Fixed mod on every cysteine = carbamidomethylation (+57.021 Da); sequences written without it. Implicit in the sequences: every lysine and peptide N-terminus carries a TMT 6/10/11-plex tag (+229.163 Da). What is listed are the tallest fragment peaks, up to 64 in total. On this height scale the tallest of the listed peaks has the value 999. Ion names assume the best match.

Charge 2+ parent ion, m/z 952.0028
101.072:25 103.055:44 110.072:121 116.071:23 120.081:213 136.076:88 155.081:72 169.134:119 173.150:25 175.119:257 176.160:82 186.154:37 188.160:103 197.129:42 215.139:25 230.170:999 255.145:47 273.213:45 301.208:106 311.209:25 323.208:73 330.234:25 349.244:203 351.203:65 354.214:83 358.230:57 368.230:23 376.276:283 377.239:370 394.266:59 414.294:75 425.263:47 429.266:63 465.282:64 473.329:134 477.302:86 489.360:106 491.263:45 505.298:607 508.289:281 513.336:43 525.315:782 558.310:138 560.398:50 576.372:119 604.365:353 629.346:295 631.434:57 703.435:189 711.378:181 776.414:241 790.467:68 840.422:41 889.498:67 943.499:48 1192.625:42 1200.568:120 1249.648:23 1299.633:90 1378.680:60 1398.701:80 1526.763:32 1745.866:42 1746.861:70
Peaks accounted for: 101.072 is Q immonium | 120.081 is F immonium | 155.081 is PG internal | 169.134 is PV-CO internal | 175.119 is y1 | 197.129 is PV internal | 230.170 is tag ion | 349.244 is a1 | 351.203 is PGPV internal | 354.214 is y3-NH3 | 377.239 is b1 | 477.302 is a2 | 505.298 is b2 | 508.289 is y5-NH3 | 525.315 is y5 | 576.372 is a3 | 604.365 is b3 | 703.435 is b4 | 711.378 is y7 | 790.467 is b5 | 840.422 is y8 | 1192.625 is b8 | 1200.568 is y11 | 1249.648 is b9 | 1299.633 is y12 | 1378.680 is b10 | 1398.701 is y13 | 1526.763 is y14
Sequences that fit: {"FQVVSCIEGEPGPVR": "very strong, 99%"}
PTMs: only the fixed ones
Error: +2.0 ppm
Source protein: Katanin p80 WD40 repeat-containing subunit B1 (Katnb1, Q8BG40)
Residues: 221-235
Protein's organism: Mus musculus
Measured neutral mass: 1901.991 Da
Residues whose order the peaks leave open: C6-I7, P11-V14

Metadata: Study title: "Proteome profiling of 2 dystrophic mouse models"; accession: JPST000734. Organism of origin: Mus musculus. Sample conditions: strain: C57BL/6 background; material: tibialis anterior muscle; health: mixed: healthy and Duchenne muscular dystrophy models; time: 16 weeks of age; multiplexed genotypes: wild type, mdx, mdx52 (3 mice each); fraction: IEF fraction 56. Protease for the digest: trypsin. Peptides were fragmented with HCD and the spectra were recorded on Q Exactive.